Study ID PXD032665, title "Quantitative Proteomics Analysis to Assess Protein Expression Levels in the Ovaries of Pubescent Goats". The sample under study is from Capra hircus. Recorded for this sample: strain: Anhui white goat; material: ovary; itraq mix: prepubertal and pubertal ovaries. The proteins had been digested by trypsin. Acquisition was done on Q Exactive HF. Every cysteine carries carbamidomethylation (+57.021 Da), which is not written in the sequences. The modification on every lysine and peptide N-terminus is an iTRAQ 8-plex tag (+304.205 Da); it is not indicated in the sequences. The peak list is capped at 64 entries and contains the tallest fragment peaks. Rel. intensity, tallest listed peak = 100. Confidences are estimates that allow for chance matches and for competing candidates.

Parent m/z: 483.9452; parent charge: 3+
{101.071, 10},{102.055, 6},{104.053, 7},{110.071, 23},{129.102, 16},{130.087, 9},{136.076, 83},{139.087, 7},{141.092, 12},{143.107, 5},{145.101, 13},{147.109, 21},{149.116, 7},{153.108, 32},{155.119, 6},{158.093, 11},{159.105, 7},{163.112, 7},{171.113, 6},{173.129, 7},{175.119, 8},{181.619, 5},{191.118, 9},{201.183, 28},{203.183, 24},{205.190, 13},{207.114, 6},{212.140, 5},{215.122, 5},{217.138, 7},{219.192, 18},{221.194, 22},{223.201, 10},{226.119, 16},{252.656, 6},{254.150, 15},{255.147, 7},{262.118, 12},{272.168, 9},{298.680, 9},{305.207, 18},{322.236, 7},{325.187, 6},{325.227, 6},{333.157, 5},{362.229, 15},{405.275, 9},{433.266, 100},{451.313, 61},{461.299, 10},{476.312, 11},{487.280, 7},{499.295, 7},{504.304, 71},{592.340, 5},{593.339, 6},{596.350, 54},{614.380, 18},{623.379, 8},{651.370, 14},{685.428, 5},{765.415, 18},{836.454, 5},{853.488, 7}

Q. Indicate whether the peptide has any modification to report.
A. The answer is no.

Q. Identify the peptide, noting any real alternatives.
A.
1. QAFNAYK (0.99)

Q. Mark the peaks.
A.
m/z 101.07: Imm-Q
m/z 136.08: Imm-Y
m/z 262.12: int FN
m/z 405.28: a1+
m/z 433.27: b1+
m/z 451.31: y1+
m/z 476.31: a2+
m/z 487.28: b2-NH3+
m/z 504.30: b2+
m/z 614.38: y2+
m/z 623.38: a3+
m/z 651.37: b3+
m/z 685.43: y3+
m/z 765.42: b4+
m/z 836.45: b5+

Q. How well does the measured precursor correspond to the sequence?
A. The computed m/z is 483.9485; the error is therefore -6.9 ppm.